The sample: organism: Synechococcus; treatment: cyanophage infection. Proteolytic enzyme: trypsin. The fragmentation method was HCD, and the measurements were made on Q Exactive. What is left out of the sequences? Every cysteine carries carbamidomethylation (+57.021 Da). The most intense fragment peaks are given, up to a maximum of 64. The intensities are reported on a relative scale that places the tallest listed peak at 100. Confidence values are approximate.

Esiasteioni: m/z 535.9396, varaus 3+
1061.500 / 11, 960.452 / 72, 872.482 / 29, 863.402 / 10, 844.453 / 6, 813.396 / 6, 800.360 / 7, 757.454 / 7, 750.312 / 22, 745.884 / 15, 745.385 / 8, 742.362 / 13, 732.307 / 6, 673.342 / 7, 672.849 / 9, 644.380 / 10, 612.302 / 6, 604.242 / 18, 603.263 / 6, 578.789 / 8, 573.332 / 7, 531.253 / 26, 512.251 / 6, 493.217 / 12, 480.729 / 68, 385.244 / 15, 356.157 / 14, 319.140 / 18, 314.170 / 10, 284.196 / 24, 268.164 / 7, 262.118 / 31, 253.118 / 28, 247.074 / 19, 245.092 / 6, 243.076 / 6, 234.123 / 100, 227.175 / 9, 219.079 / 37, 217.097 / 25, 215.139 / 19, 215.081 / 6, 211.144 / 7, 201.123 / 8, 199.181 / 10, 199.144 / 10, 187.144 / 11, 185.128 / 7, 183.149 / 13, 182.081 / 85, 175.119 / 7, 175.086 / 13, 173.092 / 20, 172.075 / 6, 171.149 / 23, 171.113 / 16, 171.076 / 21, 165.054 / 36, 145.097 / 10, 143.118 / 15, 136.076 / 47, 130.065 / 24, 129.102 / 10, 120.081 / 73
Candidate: NFGLLTPIEQHHAE
P(correct): 0.99
Also possible: nothing close
PTMs: none | Precursor error: +1.4 ppm | Explained intensity: 53% | Bonds covered: 8 of 13 | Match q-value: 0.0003 | Precursor neutral mass: 1604.797 Da | Specificity: one end was not made by the enzyme
Ion assignments: {"Imm-F": 120.081, "GL-CO internal": 143.118, "GL internal": 171.113, "PI-CO internal": 183.149, "LT-CO internal": 187.144, "LL-CO internal": 199.181, "PI internal": 211.144, "LT internal": 215.139, "LL internal": 227.175, "a2": 234.123, "b2-NH3": 245.092, "b2": 262.118, "GLL internal": 284.196, "b3": 319.140, "y3": 356.157, "GLLT internal": 385.244, "y8^2+": 480.729, "y4": 493.217, "y9^2+": 531.253, "y10-H2O^2+": 578.789, "y5-H2O": 603.263, "y5-NH3": 604.242, "y12^2+": 672.849, "y6-H2O": 732.307, "PIEQHH internal": 742.362, "y6": 750.312, "y7": 863.402, "y8": 960.452, "y9": 1061.500}